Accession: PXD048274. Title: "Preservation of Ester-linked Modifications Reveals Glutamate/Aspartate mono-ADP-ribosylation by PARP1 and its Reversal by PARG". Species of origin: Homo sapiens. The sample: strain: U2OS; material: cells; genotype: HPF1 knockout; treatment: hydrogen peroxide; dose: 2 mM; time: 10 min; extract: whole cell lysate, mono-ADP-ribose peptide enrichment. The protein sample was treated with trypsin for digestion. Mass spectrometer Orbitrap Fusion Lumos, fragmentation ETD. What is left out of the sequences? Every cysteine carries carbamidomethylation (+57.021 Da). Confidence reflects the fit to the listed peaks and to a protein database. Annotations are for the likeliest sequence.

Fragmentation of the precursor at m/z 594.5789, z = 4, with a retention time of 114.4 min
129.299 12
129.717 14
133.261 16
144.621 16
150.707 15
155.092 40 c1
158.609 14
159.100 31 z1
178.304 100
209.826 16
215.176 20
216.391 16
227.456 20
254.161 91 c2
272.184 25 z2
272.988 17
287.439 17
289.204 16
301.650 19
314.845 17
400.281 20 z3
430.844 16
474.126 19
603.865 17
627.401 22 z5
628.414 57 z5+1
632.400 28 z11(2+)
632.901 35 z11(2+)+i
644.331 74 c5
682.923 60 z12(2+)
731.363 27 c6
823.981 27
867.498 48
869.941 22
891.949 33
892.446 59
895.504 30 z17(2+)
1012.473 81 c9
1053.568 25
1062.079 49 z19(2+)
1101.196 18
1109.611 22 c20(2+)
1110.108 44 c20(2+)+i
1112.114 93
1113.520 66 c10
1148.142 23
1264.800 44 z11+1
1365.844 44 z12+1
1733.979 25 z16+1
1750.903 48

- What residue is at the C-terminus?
  Arginine, symbol R.

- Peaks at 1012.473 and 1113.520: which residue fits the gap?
  The peaks are 101.047 apart, matching threonine (T) with residue mass 101.048.

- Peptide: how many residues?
  Length: 21 residues.

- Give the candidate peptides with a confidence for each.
  HVFWGSGSHTLPALLENLKLR
ID confidence: confident, 99%

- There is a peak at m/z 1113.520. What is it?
  The annotation at m/z 1113.520 is c10, which stands for the first 10 residues (HVFWGSGSHT), charge 1+.

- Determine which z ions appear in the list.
  z1, z2, z3, z5, z11, z12, z17 and z19.

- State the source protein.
  Transferrin receptor protein 1 (TFRC, P02786), residues 699 to 719.

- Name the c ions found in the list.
  c1, c2, c5, c6, c9, c10 and c20.